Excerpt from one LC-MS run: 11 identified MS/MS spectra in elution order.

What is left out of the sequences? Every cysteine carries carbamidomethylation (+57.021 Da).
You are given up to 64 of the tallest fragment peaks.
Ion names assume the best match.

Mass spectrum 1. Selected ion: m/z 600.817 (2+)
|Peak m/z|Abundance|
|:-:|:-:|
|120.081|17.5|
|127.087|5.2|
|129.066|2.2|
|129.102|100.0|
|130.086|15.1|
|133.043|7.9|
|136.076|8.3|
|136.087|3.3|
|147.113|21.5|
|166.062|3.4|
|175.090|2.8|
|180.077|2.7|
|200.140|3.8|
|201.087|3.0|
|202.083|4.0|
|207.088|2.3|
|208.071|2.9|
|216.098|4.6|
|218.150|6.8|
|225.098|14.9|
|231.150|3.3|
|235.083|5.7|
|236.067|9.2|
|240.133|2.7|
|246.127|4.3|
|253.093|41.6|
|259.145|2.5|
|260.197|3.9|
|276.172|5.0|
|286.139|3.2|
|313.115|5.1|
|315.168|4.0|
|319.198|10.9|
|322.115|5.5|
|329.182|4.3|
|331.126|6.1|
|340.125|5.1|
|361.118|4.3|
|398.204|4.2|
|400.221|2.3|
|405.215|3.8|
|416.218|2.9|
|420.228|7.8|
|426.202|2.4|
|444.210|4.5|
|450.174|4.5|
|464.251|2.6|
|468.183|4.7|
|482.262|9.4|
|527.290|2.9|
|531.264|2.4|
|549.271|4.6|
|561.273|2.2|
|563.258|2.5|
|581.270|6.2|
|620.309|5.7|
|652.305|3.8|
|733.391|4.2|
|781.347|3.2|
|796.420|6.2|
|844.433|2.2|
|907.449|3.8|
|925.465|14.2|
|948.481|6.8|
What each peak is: 129.102 is y1-H2O, 147.113 is y1, 120.081 is immonium F, 130.086 is y1-NH3, 925.465 is y8, 319.198 is y3, 482.262 is y4, 136.076 is immonium Y, 218.150 is y2, 796.420 is y7, 331.126 is internal ESN, 313.115 is internal ESN-H2O, 276.172 is b2, 444.210 is internal ESNI, 315.168 is internal SNI, 405.215 is b3, 907.449 is y8-H2O, 200.140 is y2-H2O, 464.251 is y4-H2O, 259.145 is b2-NH3
Suggested sequence: FKESNIYTAK
Confidence: almost certain
Formula: C55H85N13O17 | Share of listed intensity explained: 52% | Backbone bonds with an ion: 6 of 9 | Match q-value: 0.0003 | Protein match: Uncharacterized protein (TDE_1944, Q73LC1)

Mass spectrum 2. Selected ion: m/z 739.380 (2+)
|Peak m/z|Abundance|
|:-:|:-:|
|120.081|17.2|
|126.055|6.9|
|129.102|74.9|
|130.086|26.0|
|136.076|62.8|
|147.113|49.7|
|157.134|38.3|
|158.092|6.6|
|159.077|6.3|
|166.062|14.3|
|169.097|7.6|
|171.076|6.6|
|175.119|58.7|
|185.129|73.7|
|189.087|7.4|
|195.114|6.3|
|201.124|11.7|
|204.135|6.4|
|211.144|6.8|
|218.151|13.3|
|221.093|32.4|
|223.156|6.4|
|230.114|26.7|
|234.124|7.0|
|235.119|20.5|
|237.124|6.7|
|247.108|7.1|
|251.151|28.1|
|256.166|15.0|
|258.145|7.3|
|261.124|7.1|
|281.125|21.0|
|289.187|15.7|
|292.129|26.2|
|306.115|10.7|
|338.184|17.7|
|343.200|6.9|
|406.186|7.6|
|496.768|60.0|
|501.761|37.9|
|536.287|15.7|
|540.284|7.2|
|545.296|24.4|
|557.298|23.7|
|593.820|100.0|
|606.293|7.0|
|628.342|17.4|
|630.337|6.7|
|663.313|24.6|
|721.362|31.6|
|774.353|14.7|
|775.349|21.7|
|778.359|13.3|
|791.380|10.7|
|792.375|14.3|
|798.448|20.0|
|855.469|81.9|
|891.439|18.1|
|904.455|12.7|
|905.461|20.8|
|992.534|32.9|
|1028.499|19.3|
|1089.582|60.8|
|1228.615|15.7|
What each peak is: 593.820 is y12++, 855.469 is y9, 185.129 is internal IA, 136.076 is immonium Y, 1089.582 is y11, 496.768 is y10++, 175.119 is y1, 157.134 is internal IA-CO, 992.534 is y10, 221.093 is b2, 292.129 is b3, 545.296 is y11++, 235.119 is internal PH, 798.448 is y8, 628.342 is y6, 536.287 is y11-H2O++, 169.097 is internal AP, 158.092 is y1-NH3, 195.114 is internal PP
Suggested sequence: YGAPPHGGIAPGLDR
Confidence: almost certain
Formula: C66H100N20O19 | Share of listed intensity explained: 50% | Backbone bonds with an ion: 8 of 14 | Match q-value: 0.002 | Protein match: Aspartate--tRNA(Asp/Asn) ligase (aspS, Q73MC2)

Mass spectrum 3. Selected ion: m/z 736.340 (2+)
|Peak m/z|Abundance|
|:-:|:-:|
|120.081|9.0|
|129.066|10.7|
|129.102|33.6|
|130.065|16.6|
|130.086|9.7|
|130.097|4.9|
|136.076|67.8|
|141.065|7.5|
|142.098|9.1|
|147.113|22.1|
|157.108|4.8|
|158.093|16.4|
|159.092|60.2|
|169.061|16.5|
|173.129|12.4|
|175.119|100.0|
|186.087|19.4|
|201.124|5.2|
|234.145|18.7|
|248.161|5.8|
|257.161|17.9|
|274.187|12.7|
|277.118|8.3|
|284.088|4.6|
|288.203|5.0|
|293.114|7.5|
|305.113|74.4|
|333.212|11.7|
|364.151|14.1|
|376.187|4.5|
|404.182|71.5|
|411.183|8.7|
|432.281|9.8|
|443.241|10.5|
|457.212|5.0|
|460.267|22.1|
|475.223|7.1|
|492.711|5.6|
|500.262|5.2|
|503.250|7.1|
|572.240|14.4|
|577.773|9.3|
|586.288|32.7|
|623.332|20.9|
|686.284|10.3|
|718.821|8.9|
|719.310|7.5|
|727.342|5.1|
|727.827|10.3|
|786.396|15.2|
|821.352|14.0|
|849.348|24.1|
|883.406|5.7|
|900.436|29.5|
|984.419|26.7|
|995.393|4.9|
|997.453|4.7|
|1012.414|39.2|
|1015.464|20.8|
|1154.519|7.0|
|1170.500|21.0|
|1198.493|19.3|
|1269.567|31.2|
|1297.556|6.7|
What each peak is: 175.119 is y1, 136.076 is immonium Y, 159.092 is immonium W, 1012.414 is b8, 586.288 is y8++, 1269.567 is y9-NH3, 900.436 is y6, 984.419 is a8, 849.348 is b7, 460.267 is y3, 1170.500 is a9, 623.332 is y4, 1015.464 is y7, 186.087 is b2, 1198.493 is b9, 257.161 is y2-NH3, 169.061 is b2-NH3, 158.093 is a2, 786.396 is y5, 572.240 is b5, 821.352 is a7, 274.187 is y2, 443.241 is y3-NH3, 686.284 is b6, 727.827 is p-NH3++, 577.773 is y8-NH3++, 1297.556 is b10, 883.406 is y6-NH3, 457.212 is b4, 995.393 is b8-NH3, 157.108 is y1-H2O, 997.453 is y7-H2O, 284.088 is b3-NH3
Suggested sequence: GQDRDNYYWVR
Confidence: almost certain
Formula: C65H90N20O20 | Share of listed intensity explained: 62% | Backbone bonds with an ion: 9 of 10 | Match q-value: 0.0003 | Protein match: Urocanate hydratase (hutU, Q73JG9)

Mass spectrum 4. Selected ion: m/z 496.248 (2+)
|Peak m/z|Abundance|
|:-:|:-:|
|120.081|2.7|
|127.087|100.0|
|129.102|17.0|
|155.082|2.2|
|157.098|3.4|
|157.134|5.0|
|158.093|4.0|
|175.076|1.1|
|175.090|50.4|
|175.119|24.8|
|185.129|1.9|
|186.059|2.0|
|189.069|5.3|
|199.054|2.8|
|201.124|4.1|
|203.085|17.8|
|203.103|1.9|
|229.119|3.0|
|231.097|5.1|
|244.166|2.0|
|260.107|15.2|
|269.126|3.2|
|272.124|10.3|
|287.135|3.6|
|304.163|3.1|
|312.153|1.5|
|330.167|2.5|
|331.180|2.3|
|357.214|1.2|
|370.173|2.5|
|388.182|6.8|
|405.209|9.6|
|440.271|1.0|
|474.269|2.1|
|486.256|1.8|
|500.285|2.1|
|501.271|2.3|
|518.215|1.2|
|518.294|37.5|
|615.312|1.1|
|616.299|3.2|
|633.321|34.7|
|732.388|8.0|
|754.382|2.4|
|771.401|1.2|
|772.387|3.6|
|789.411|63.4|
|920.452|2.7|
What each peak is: 789.411 is y7, 175.090 is a2, 518.294 is y4, 633.321 is y5, 175.119 is y1, 203.085 is b2, 129.102 is internal GV-CO, 260.107 is b3, 272.124 is internal GVD, 405.209 is y3, 732.388 is y6, 388.182 is y3-NH3, 189.069 is internal MG, 231.097 is internal TE, 201.124 is internal DL-CO, 158.093 is y1-NH3, 772.387 is y7-NH3, 287.135 is y2-NH3, 157.098 is internal GV, 616.299 is y5-NH3, 304.163 is y2, 229.119 is internal DL, 920.452 is y8, 330.167 is internal DLT, 501.271 is y4-NH3, 500.285 is y4-H2O, 203.103 is internal TE-CO, 312.153 is internal DLT-H2O, 771.401 is y7-H2O, 615.312 is y5-H2O
Suggested sequence: AMGVDLTER
Confidence: almost certain
Formula: C40H70N12O15S | Share of listed intensity explained: 72% | Backbone bonds with an ion: 8 of 8 | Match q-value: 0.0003 | Protein match: glutamate formimidoyltransferase (TDE_0296, Q73QZ7)

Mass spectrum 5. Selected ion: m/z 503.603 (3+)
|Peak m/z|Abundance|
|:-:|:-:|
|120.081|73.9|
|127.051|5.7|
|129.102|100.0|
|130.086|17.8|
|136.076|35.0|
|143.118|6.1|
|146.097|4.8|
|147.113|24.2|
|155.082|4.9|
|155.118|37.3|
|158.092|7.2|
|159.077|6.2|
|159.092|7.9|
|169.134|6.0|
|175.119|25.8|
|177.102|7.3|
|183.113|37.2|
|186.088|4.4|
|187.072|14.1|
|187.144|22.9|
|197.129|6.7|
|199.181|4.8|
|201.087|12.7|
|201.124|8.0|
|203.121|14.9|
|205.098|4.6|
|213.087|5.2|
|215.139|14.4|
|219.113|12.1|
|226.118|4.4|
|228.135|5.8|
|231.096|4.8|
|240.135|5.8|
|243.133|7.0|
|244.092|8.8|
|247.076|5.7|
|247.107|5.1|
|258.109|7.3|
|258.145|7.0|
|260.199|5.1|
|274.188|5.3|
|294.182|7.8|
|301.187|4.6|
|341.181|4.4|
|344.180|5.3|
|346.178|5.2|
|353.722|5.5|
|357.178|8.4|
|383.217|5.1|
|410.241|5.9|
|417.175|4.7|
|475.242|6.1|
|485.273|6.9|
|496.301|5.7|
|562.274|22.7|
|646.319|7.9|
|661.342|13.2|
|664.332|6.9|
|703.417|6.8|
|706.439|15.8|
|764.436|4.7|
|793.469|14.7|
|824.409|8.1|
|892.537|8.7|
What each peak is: 175.119 is y1, 706.439 is y6, 203.121 is a2, 793.469 is y7, 892.537 is y8, 158.092 is y1-NH3, 496.301 is y4, 353.722 is y6++, 383.217 is y3
Suggested sequence: VMDAAEVSPLLHAR
Confidence: highly likely
Formula: C65H109N19O20S | Share of listed intensity explained: 13% | Backbone bonds with an ion: 6 of 13 | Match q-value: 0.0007 | Protein match: tRNA pseudouridine synthase A (truA, Q73KE3)

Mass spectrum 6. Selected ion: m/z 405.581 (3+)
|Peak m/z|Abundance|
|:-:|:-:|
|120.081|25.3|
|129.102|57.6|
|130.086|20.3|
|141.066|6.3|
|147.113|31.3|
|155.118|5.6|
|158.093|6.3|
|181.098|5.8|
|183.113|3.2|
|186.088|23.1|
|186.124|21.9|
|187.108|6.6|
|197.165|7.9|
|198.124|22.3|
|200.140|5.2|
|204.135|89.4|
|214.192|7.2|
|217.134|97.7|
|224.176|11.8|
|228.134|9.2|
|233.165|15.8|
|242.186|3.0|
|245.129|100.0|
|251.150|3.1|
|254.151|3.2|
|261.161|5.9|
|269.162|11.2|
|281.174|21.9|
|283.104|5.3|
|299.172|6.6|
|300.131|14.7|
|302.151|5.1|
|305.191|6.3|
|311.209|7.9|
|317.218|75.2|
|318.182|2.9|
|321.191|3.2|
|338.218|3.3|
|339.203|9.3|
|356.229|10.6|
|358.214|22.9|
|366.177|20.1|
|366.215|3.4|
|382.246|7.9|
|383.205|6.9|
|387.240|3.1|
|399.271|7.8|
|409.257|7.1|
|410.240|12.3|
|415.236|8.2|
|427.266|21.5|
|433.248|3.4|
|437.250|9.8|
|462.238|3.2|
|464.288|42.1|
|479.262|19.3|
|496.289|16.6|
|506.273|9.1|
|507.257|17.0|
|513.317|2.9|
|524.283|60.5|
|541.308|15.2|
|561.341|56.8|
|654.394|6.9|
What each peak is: 245.129 is internal PF, 217.134 is internal PF-CO, 204.135 is y2, 317.218 is y3, 524.283 is b5-NH3, 129.102 is y1-H2O, 561.341 is y5, 464.288 is y4, 147.113 is y1, 120.081 is immonium F, 186.088 is internal NA, 358.214 is internal IPF, 186.124 is y2-H2O, 281.174 is y5++, 427.266 is b4, 130.086 is y1-NH3, 233.165 is internal FL-CO, 541.308 is b5, 300.131 is internal NAN, 410.240 is b4-NH3, 224.176 is b2-H2O, 356.229 is b3, 339.203 is b3-NH3, 228.134 is internal IN, 415.236 is internal PFLG, 399.271 is a4, 214.192 is a2, 409.257 is b4-H2O, 654.394 is b6, 187.108 is y2-NH3, 299.172 is internal INA, 158.093 is internal NA-CO, 261.161 is internal FL, 200.140 is internal IN-CO, 338.218 is b3-H2O, 242.186 is b2, 318.182 is internal FLG, 513.317 is a5
Suggested sequence: KINANIPFLGK
Confidence: almost certain
Formula: C57H95N15O14 | Share of listed intensity explained: 81% | Backbone bonds with an ion: 9 of 10 | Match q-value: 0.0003 | Protein match: ABC transporter, periplasmic substrate-binding protein (TDE_0386, Q73QQ7)

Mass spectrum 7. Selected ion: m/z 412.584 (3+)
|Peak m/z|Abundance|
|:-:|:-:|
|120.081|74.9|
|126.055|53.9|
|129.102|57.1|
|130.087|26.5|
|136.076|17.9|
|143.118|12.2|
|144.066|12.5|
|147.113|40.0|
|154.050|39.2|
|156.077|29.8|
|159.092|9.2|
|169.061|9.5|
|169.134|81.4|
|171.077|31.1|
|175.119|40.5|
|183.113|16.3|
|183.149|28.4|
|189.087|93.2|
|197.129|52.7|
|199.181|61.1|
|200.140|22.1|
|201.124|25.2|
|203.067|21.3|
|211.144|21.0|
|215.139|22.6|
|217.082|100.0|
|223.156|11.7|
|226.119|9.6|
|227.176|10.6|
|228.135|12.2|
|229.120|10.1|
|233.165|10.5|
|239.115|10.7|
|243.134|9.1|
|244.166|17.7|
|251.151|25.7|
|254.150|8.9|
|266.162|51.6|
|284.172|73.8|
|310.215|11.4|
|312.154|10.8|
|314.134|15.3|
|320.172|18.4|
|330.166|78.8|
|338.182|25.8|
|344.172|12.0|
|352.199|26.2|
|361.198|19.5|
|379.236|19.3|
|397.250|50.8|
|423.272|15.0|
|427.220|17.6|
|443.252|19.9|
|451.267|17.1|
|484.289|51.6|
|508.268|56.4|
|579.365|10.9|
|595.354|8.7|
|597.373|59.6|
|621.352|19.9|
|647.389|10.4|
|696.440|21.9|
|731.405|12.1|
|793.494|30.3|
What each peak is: 217.082 is b2, 189.087 is a2, 330.166 is b3, 284.172 is y2, 597.373 is y5, 129.102 is y1-H2O, 266.162 is y2-H2O, 484.289 is y4, 147.113 is y1, 793.494 is y7, 130.087 is y1-NH3, 338.182 is internal SLH, 696.440 is y6, 443.252 is b4, 320.172 is internal SLH-H2O, 451.267 is internal ISLH, 310.215 is internal IPV, 579.365 is y5-H2O, 312.154 is b3-H2O, 647.389 is internal PVISLH
Suggested sequence: SEIIPVISLHK
Confidence: almost certain
Formula: C57H98N14O16 | Share of listed intensity explained: 43% | Backbone bonds with an ion: 8 of 10 | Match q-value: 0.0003 | Protein match: Purine-binding chemotaxis protein (cheW-2, Q73MC0)

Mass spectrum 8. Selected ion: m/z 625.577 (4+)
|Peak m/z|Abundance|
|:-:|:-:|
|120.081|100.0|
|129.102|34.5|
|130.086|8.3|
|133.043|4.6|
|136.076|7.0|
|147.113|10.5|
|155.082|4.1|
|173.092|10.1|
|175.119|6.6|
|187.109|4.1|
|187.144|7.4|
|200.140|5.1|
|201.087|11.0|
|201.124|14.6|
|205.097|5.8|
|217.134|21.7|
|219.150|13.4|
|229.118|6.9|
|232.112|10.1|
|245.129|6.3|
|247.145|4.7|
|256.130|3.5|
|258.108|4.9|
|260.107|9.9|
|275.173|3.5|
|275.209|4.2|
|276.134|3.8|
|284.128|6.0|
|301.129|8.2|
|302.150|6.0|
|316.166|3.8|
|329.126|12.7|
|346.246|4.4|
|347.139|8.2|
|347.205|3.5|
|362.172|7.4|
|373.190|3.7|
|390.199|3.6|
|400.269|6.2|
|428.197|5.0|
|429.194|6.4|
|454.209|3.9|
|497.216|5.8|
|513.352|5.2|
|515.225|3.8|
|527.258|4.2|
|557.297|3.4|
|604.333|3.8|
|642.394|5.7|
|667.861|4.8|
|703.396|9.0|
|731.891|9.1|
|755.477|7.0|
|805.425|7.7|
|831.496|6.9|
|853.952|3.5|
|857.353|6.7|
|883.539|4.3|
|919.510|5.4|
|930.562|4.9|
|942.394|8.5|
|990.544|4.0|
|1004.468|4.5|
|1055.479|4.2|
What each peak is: 120.081 is immonium F, 129.102 is y1-H2O, 217.134 is internal FP-CO, 201.124 is internal IS, 329.126 is b3-H2O, 147.113 is y1, 232.112 is a2, 260.107 is b2, 731.891 is y14++, 703.396 is y6, 130.086 is y1-NH3, 347.139 is b3, 805.425 is y15++, 229.118 is internal EV, 831.496 is y7, 245.129 is internal FP, 302.150 is internal PFG, 205.097 is internal FG, 200.140 is internal AK, 428.197 is b4-H2O, 930.562 is y8, 667.861 is y12++, 133.043 is immonium C(cam), 346.246 is y3, 275.209 is y2, 187.109 is internal SV, 604.333 is y5, 276.134 is internal FGA, 373.190 is internal PFGA, 853.952 is y16++
Suggested sequence: VCSVISFPFGASSTEVKVEEAKK
Confidence: almost certain
Formula: C111H179N27O36S | Share of listed intensity explained: 63% | Backbone bonds with an ion: 13 of 22 | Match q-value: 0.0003 | Protein match: Deoxyribose-phosphate aldolase (deoC, Q73QJ5)
Probably mixed in: AETLQEATFQLELPRK (3+, m/z 625.34): 201.087 is b2, 400.269 is y3, 513.352 is y4, 642.394 is y5, 755.477 is y6, 883.539 is y7

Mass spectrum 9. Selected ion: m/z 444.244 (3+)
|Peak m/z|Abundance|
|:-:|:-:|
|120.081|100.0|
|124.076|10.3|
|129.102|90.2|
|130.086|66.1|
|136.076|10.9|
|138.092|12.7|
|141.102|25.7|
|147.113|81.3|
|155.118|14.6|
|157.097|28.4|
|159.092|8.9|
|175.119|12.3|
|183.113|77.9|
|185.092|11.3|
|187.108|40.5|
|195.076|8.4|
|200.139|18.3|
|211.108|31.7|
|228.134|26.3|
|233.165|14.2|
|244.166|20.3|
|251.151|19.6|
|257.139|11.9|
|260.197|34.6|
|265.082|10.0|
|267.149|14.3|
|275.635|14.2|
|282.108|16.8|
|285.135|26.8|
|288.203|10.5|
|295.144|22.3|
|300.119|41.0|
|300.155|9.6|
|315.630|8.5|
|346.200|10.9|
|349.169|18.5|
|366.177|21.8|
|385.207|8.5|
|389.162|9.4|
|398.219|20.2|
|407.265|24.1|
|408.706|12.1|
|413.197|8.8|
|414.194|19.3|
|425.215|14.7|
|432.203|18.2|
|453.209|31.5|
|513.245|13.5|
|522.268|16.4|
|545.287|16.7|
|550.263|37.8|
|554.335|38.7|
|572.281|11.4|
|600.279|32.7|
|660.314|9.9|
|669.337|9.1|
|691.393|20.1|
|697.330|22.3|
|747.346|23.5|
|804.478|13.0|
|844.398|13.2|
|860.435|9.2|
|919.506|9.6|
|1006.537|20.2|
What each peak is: 120.081 is immonium F, 129.102 is y1-H2O, 147.113 is y1, 130.086 is y1-NH3, 300.119 is internal PSD, 554.335 is y4, 550.263 is internal PSDLH, 260.197 is y2, 211.108 is b2-NH3, 453.209 is internal SDLH, 228.134 is b2, 407.265 is y3, 697.330 is internal PSDLHF, 366.177 is internal DLH, 398.219 is internal LHF, 1006.537 is y8, 691.393 is y5, 200.139 is a2, 432.203 is internal HFF, 282.108 is internal PSD-H2O, 545.287 is internal LHFF, 513.245 is internal DLHF, 804.478 is y6, 346.200 is y5++, 919.506 is y7
Suggested sequence: INPSDLHFFIK
Confidence: almost certain
Formula: C64H95N15O16 | Share of listed intensity explained: 56% | Backbone bonds with an ion: 9 of 10 | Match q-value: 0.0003 | Protein match: SH3b domain-containing protein (TDE_0409, Q73QN4)

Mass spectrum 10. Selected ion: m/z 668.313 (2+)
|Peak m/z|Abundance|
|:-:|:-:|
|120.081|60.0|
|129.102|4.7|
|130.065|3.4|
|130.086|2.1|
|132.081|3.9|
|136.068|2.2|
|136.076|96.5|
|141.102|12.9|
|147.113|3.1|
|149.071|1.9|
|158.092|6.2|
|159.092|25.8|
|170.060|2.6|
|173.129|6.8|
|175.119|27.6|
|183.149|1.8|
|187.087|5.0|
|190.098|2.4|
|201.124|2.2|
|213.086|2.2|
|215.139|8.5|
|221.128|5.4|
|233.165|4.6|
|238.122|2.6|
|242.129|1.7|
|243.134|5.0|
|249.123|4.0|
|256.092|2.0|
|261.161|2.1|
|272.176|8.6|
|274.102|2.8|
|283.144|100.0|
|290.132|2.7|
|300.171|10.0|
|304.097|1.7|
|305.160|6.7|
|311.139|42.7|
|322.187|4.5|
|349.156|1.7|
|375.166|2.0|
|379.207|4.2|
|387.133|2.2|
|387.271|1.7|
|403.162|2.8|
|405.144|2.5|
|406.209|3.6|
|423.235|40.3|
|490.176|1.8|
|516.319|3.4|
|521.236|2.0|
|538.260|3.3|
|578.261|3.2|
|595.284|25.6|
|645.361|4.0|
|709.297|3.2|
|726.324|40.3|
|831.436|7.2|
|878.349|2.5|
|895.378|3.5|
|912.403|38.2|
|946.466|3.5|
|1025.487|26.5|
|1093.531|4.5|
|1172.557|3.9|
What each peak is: 283.144 is a2, 136.076 is immonium Y, 120.081 is immonium F, 311.139 is b2, 423.235 is y3, 726.324 is y6, 912.403 is y7, 175.119 is y1, 1025.487 is y8, 159.092 is immonium W, 595.284 is y5, 300.171 is internal LW, 272.176 is internal LW-CO, 305.160 is y2-NH3, 158.092 is y1-NH3, 221.128 is internal TF-CO, 233.165 is internal FL-CO, 322.187 is y2, 249.123 is internal TF, 1172.557 is y9, 406.209 is b3-H2O, 895.378 is b7-H2O, 538.260 is y4, 709.297 is y6-NH3, 578.261 is y5-NH3, 274.102 is internal GDT, 405.144 is internal MGDT, 261.161 is internal FL, 521.236 is y4-NH3, 256.092 is internal GDT-H2O, 490.176 is internal WMGD, 304.097 is internal MGD
Suggested sequence: YFLWMGDTFR
Confidence: almost certain
Formula: C65H86N14O15S | Share of listed intensity explained: 84% | Backbone bonds with an ion: 9 of 9 | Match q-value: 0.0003 | Protein match: Oligopeptide/dipeptide ABC transporter, permease protein (TDE_1070, F7ITG6)

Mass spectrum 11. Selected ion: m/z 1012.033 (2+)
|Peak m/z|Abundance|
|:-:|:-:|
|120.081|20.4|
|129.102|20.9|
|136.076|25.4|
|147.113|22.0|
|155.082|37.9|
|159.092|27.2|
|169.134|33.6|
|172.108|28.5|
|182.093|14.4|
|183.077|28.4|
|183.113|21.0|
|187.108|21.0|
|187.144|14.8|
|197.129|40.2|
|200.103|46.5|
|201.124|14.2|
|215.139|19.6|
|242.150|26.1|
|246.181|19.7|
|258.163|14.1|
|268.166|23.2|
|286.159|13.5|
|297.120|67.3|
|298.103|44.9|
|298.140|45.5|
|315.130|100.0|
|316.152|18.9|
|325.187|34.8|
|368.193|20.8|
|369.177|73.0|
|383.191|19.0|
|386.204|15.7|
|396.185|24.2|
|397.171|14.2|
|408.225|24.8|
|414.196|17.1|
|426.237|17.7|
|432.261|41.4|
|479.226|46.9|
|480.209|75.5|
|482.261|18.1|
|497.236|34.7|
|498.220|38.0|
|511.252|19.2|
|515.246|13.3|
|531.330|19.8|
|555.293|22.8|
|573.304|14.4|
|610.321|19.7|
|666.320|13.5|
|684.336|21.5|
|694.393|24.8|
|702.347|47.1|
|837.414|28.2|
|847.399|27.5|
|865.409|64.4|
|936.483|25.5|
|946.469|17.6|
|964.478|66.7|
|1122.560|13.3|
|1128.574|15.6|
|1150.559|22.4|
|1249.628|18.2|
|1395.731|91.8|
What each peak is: 315.130 is b3, 1395.731 is y12, 297.120 is b3-H2O, 200.103 is b2, 298.140 is internal DVT-H2O, 298.103 is b3-NH3, 432.261 is y3, 197.129 is internal TL-H2O, 498.220 is b5-NH3, 155.082 is internal PG, 325.187 is internal PGLG, 497.236 is b5-H2O, 172.108 is a2, 183.077 is b2-NH3, 159.092 is immonium W, 136.076 is immonium Y, 694.393 is y5, 396.185 is b4-H2O, 268.166 is internal LPG, 147.113 is y1, 183.113 is internal VT-H2O, 129.102 is y1-H2O, 120.081 is immonium F, 531.330 is y4, 610.321 is b6-H2O, 246.181 is y2, 215.139 is internal TL, 316.152 is internal DVT, 426.237 is internal PGLGT, 414.196 is b4, 386.204 is a4, 1128.574 is y9, 187.144 is internal TL-CO, 573.304 is internal PGLGTF, 182.093 is b2-H2O, 201.124 is internal VT, 397.171 is b4-NH3, 515.246 is b5
Suggested sequence: QADVTLPGLGTFEYVWVK
Confidence: almost certain
Formula: C96H143N21O27 | Share of listed intensity explained: 59% | Backbone bonds with an ion: 11 of 17 | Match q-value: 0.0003 | Protein match: DUF1565 domain-containing protein (TDE_2210, Q73KK8)

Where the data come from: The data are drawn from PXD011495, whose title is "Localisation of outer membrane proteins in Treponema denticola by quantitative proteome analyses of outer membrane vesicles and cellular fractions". The biological source of the sample is Treponema denticola ATCC 35405. Sample conditions: strain: ATCC 35405. The digest was prepared with trypsin. Which instrument and fragmentation? Q Exactive and HCD.